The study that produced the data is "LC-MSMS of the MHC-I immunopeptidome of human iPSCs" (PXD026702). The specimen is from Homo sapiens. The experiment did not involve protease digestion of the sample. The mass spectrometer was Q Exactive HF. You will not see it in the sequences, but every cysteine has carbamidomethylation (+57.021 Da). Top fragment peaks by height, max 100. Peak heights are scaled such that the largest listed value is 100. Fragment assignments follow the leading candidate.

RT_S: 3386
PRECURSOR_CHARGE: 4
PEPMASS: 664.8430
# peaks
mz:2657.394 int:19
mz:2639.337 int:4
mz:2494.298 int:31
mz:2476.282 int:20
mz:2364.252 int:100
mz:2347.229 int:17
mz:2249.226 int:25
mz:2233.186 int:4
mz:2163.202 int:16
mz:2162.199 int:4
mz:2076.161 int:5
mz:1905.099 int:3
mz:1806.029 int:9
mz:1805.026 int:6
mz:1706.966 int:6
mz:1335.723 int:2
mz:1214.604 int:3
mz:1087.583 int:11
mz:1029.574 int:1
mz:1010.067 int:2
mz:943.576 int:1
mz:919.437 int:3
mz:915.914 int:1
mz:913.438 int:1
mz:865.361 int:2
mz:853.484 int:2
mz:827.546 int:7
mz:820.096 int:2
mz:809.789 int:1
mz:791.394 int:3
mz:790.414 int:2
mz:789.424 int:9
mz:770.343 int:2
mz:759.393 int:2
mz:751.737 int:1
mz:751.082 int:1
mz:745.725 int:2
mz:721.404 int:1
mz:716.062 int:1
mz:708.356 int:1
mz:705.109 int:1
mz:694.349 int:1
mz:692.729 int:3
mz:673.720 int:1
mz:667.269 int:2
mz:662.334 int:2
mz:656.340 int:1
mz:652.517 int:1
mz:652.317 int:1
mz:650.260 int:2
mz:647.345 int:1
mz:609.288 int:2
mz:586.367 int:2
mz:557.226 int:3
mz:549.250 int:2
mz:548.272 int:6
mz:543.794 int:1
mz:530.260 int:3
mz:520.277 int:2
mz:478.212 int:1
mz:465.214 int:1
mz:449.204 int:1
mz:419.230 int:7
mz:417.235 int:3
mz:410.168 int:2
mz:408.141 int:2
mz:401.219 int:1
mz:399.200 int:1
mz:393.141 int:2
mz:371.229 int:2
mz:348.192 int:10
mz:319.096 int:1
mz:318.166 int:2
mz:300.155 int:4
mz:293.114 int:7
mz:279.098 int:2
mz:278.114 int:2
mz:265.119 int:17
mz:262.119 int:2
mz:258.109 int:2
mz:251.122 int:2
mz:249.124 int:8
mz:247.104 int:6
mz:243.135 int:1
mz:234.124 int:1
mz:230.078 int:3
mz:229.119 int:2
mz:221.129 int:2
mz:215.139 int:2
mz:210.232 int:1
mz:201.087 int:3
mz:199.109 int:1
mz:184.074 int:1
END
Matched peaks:
586.37,y5
827.55,y7
1335.72,y11
853.48,y14++
1805.03,y15
2162.20,y19
721.40,y19+++
2249.23,y20
2364.25,y21
293.11,b2
408.14,b3
1029.57,y18-NH3++
2347.23,y21-NH3
2476.28,y22-NH3
652.32,b12-H2O++
265.12,a2
229.12,internal DL
1806.03,y15 13C
Leading candidate: YEDSSGNVVNKKTYEDLKRQGLL
Estimated probability: 90%
Molecular formula: C115H186N32O40
Calculated mass: 2655.3504 Da
Bond coverage: 8 of 22
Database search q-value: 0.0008
From protein: Splicing factor 3A subunit 3 (SF3A3, Q12874)
Neutral mass: 2655.343 Da
Residues the ladder does not order: Y1-E2, S5-V8, N10-K12, T13-D16, L17-K18, R19-L23